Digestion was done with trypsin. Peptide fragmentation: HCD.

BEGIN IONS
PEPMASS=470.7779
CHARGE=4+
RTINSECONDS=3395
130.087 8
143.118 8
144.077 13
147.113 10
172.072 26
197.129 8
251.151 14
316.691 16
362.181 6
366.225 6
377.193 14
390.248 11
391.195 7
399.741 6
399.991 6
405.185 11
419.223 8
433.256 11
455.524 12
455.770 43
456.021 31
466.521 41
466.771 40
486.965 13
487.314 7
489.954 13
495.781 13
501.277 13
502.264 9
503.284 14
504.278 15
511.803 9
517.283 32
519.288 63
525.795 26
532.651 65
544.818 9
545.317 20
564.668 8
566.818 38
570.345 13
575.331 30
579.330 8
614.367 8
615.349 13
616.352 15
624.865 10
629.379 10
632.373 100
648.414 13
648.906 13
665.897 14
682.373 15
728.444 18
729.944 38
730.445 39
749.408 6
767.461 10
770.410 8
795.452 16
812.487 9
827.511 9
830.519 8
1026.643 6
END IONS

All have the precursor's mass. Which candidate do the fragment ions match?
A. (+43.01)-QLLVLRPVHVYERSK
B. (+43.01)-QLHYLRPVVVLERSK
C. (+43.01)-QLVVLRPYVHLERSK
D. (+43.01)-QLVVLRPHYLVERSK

Which one? B, (+43.01)-QLHYLRPVVVLERSK.

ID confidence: 0.99
Matched peaks:
130.087 y1-NH3
144.077 a1
147.113 y1
172.072 b1
197.129 internal PV
251.151 internal LH
316.691 y5++
366.225 y6++
390.248 y3
399.741 y13++++
399.991 y13++++ 13C
405.185 b3-NH3
419.223 b6-NH3++
433.256 internal YLR
466.521 precursor-NH3++++
466.771 precursor-NH3++++ 13C
486.965 y12+++
501.277 y4-H2O
502.264 y4-NH3
517.283 b8-NH3++
519.288 y4
525.795 b8++
532.651 y13+++
566.818 b9-NH3++
570.345 y14+++
575.331 b9++
614.367 y5-H2O
615.349 y5-NH3
616.352 b10-NH3++
624.865 b10++
632.373 y5
648.414 y11++
729.944 y12++
730.445 y12++ 13C
830.519 y7
1026.643 y9